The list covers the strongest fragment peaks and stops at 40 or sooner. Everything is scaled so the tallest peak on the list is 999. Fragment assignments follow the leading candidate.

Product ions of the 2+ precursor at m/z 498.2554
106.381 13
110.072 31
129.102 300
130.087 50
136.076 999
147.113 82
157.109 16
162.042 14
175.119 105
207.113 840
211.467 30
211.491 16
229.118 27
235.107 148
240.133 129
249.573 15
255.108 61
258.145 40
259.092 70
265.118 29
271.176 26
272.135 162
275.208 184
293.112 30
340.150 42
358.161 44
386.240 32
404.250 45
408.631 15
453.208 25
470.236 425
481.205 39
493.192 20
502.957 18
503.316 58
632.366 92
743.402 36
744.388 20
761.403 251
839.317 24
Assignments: 147.113 y1 +K, 275.208 y2 +K, 404.250 y3 +E, 503.316 y4 +V, 632.366 y5 +E, 761.403 y6 +E, 235.107 b2 +AY, 493.192 b4 +EE, 129.102 y1-18, 130.087 y1-17, 386.240 y3-18, 207.113 a2, 229.118 internal EV, 240.133 internal EK-18, 258.145 internal EK, 259.092 internal EE, 265.118 internal YE-28, 293.112 internal YE, 340.150 internal EEV-18, 358.161 internal EEV, 136.076 immonium Y
Proposed sequence: AYEEVEKK
Match probability: 0.99
Modifications: none
Formula: C44H70N10O16
Calculated monoisotopic mass: 994.4971 Da
Mass error: -0.9 ppm
Intensity explained: 76%
Bonds covered: 6 of 7
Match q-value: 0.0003
Protein: Sucrose-6-phosphate hydrolase (sacA, P07819)
Measured neutral mass: 994.496 Da

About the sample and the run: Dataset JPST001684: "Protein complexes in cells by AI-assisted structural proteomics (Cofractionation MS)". The sample originates from Bacillus subtilis subsp. subtilis str. 168. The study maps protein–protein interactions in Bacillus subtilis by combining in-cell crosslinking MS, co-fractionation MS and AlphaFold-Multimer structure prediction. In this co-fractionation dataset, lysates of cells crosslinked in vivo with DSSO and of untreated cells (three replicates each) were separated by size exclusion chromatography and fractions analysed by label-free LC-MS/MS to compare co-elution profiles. Experimental condition: strain: 168. Enzyme used for proteolysis: trypsin. The experiment used Q Exactive as its mass spectrometer.